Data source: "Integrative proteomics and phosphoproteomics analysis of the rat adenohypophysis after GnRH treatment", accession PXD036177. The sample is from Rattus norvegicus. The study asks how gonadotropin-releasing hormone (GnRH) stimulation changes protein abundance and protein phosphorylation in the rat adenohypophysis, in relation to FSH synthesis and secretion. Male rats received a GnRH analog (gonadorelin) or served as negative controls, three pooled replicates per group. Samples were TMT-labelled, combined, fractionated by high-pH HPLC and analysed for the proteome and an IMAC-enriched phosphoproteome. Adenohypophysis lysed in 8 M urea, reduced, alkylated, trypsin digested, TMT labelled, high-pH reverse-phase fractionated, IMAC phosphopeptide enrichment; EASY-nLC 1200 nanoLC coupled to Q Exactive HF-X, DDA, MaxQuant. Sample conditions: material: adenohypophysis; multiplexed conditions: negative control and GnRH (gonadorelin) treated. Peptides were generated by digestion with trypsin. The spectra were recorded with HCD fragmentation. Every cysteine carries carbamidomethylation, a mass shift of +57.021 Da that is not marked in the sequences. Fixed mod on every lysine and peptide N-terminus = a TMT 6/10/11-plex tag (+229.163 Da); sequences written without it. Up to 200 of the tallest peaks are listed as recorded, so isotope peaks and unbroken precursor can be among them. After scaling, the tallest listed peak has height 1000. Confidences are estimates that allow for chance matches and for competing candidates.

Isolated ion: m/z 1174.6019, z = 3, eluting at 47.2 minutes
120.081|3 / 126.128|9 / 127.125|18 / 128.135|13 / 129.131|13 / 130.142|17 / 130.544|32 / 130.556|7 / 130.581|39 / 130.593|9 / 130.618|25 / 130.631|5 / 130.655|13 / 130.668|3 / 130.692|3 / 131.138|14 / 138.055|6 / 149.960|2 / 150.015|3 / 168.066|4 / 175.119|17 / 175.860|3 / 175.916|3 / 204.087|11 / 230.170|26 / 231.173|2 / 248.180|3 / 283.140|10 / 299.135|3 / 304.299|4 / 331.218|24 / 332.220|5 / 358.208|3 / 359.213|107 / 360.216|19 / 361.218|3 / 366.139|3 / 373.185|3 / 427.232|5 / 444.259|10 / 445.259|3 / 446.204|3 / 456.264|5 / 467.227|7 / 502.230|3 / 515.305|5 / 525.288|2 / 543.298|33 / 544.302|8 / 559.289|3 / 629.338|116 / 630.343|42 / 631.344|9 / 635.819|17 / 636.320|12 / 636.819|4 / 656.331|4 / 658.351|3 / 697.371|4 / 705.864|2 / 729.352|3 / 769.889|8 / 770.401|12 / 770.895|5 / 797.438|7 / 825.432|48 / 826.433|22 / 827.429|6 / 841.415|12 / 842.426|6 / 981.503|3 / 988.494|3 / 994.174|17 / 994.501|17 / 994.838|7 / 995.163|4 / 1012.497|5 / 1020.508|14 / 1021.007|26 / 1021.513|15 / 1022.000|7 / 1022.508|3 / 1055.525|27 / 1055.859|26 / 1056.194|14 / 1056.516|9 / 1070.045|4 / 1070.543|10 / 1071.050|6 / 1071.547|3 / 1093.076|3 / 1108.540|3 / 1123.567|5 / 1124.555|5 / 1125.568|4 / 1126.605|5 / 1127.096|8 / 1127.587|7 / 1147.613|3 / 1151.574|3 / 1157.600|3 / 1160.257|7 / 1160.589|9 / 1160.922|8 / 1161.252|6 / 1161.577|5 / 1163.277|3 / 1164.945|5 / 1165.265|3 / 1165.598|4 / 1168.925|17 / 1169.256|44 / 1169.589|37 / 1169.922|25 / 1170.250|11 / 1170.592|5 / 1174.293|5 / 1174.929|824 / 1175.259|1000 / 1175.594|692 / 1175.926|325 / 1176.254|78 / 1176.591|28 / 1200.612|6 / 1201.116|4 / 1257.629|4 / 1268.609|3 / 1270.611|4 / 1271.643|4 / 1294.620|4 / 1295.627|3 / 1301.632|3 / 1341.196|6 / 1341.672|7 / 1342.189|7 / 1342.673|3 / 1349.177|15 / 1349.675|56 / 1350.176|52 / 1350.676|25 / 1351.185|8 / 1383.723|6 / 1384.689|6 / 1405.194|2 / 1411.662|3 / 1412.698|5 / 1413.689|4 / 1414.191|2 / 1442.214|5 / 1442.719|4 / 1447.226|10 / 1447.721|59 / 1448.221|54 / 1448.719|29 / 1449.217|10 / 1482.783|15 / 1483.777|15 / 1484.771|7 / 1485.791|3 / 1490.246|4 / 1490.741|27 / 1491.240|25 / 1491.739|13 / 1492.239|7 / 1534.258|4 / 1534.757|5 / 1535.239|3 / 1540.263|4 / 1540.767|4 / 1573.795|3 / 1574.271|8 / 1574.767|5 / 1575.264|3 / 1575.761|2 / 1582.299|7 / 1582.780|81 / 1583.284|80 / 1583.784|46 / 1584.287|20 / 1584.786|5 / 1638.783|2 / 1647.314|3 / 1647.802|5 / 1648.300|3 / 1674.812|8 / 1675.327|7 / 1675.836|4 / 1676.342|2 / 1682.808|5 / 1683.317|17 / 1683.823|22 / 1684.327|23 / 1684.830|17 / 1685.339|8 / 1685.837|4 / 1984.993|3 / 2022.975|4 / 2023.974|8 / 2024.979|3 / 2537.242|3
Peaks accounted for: 120.081 (imm F), 126.128 (reporter), 127.125 (reporter), 128.135 (reporter), 129.131 (reporter), 130.142 (reporter), 131.138 (reporter), 175.119 (y1), 230.170 (intact tag), 231.173 (intact tag isotope), 283.140 (int. PGQ), 299.135 (int. PSN), 331.218 (a1), 332.220 (a1 isotope), 359.213 (b1), 360.216 (b1 isotope), 361.218 (b1 2nd isotope), 373.185 (int. PFQ), 427.232 (y4-NH3), 444.259 (y4), 445.259 (y4 isotope), 446.204 (int. PSNF), 456.264 (b2), 467.227 (int. PSPGQ), 502.230 (int. PFQE), 515.305 (a3), 525.288 (b3-H2O), 543.298 (b3), 544.302 (b3 isotope), 559.289 (int. PSNFI), 629.338 (y6), 630.343 (y6 isotope), 631.344 (y6 2nd isotope), 656.331 (y11++), 697.371 (b5), 705.864 (y12++), 729.352 (int. PFQEQV), 769.889 (y13++), 797.438 (a6), 825.432 (b6), 826.433 (b6 isotope), 827.429 (b6 2nd isotope), 841.415 (y8), 1020.508 (y17++), 1021.007 (y17++ isotope), 1021.513 (y17++ 2nd isotope), 1070.045 (y18++), 1070.543 (y18++ isotope), 1071.050 (y18++ 2nd isotope), 1071.547 (y18++ 3rd isotope), 1108.540 (y10-NH3), 1123.567 (b9), 1168.925 (prec-NH3+++), 1169.256 (prec-NH3+++ isotope), 1169.589 (prec-NH3+++ 2nd isotope), 1169.922 (prec-NH3+++ 3rd isotope), 1270.611 (b10), 1294.620 (y11-NH3), 1295.627 (y11-NH3 isotope), 1341.196 (b21++), 1349.177 (y23++), 1383.723 (b11), 1447.226 (b23++), 1482.783 (b12), 1483.777 (b12 isotope), 1484.771 (b12 2nd isotope), 1490.246 (y26++), 1573.795 (y28-NH3++), 1582.299 (y28++), 2022.975 (y17-NH3), 2023.974 (y17-NH3 isotope), 2024.979 (y17-NH3 2nd isotope)
Top candidate: EPSPGQPSNFIVPFQEQVWQRPDGQPATR
Reliability: secure, 99%
PTMs: only the fixed ones | Calculated mass: 3520.7691 Da | Mass error: +4.2 ppm | Bonds covered: 16 of 28 | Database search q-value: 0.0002 | From protein: Heparan sulfate proteoglycan 2 (Hspg2, F1LTJ5) | Position in protein: 1062-1090 | Order taken from the database: P4-G5, P7-N9, P13-E16, W19-R21, P22-D23, G24-Q25, P26-T28